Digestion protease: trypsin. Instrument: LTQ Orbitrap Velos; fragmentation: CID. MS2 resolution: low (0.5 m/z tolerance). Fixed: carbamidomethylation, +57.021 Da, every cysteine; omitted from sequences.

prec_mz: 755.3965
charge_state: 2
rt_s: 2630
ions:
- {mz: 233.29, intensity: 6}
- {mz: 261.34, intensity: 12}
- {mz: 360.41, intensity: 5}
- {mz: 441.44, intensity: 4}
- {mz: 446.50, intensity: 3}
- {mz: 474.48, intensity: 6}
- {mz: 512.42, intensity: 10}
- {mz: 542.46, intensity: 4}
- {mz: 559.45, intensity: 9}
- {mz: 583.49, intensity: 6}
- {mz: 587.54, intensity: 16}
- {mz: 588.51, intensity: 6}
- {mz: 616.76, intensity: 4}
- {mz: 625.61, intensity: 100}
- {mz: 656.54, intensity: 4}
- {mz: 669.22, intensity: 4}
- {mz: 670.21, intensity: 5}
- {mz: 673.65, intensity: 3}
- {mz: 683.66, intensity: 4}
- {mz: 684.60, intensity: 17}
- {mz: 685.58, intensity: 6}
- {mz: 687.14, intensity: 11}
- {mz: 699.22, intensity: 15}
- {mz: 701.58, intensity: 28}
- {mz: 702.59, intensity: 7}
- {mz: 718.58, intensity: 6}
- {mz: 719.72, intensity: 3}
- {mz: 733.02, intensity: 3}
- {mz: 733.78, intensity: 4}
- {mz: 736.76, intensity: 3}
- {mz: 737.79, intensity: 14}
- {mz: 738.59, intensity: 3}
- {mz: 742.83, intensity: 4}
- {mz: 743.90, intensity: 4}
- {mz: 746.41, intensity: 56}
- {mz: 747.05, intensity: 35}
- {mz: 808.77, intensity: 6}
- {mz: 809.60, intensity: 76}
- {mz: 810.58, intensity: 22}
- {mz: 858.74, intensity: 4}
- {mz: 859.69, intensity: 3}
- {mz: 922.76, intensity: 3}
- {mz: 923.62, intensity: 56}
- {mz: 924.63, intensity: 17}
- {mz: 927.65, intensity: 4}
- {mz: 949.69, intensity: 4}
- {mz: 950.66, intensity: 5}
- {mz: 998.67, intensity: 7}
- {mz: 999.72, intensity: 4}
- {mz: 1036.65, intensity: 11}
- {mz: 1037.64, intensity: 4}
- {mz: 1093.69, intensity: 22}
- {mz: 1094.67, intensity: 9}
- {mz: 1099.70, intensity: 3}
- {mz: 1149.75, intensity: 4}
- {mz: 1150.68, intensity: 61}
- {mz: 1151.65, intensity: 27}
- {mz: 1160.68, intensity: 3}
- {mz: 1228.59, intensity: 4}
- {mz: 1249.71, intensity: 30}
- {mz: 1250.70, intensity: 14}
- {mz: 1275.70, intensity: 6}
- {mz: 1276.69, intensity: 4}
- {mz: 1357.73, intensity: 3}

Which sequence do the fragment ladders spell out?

The precursor m/z of 755.3965 at charge 2+ translates to a neutral mass of 1508.778 Da.

y ladder as read from the C-terminus, with water plus a proton (19.018) as the base:
y? 512.42: +493.40 = unidentified residues
y? 583.49: +71.07 = A
y? 809.60: +226.11 = a mass that would fit E + P, or L/I + L/I
y? 923.62: +114.02 = N
y? 1036.65: +113.03 = L/I
y? 1093.69: +57.04 = G
y? 1150.68: +56.99 = G
y? 1249.71: +99.03 = V
Remaining mass between the last y ion and MH+: 260.08 = a mass that would fit E + M, or F + L/I, or L/I + M(+15.99), or P + Y

Here is the b series, read from the N-terminus and starting from a proton (1.007):
b2 261.34: +260.33 = a mass that would fit E + M, or F + L/I, or L/I + M(+15.99), or P + Y
b3 360.41: +99.07 = V
b? 474.48: +114.07 = tentatively N, or G + G
b? 587.54: +113.06 = L/I
b? 701.58: +114.04 = N
b? 927.65: +226.07 = a mass that would fit E + P, or L/I + L/I
b? 998.67: +71.02 = A
b? 1099.70: +101.03 = T
b? 1357.73: +258.03 = tentatively E + E
End of the b ladder to MH+ - H2O: 134.05 = unidentified residues

So far the sequence reads [260.33]VGGLN[226.07]AT[258.03][134.05], with masses in place of the unread parts. Mass does not tell L from I, so L stands for either.

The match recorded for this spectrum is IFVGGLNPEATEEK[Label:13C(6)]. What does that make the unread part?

260.33 Da is IF, whose residues add up to 260.152.
226.07 Da is PE, whose residues add up to 226.095.
258.03 Da is EE, whose residues add up to 258.085.
134.05 Da is K[Label:13C(6)], whose residues add up to 134.115.
The peptide's calculated mass is 1508.782 Da.

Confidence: near certain
Peak annotations: [(233.29, "a_2"), (261.34, "b_2"), (360.41, "b_3"), (446.50, "a_5"), (474.48, "b_5"), (512.42, "y_4"), (559.45, "a_6"), (583.49, "y_5"), (587.54, "b_6"), (588.51, "b_6 13C"), (625.61, "y_12^2"), (683.66, "b_7-H2O"), (684.60, "b_7-NH3"), (685.58, "b_7-NH3 13C"), (699.22, "y_13^2"), (701.58, "b_7"), (702.59, "b_7 13C"), (746.41, "prec-H2O^2"), (809.60, "y_7"), (810.58, "y_7 13C"), (923.62, "y_8"), (924.63, "y_8 13C"), (927.65, "b_9"), (998.67, "b_10"), (999.72, "b_10 13C"), (1036.65, "y_9"), (1037.64, "y_9 13C"), (1093.69, "y_10"), (1094.67, "y_10 13C"), (1099.70, "b_11"), (1150.68, "y_11"), (1151.65, "y_11 13C"), (1249.71, "y_12"), (1250.70, "y_12 13C"), (1357.73, "b_13")]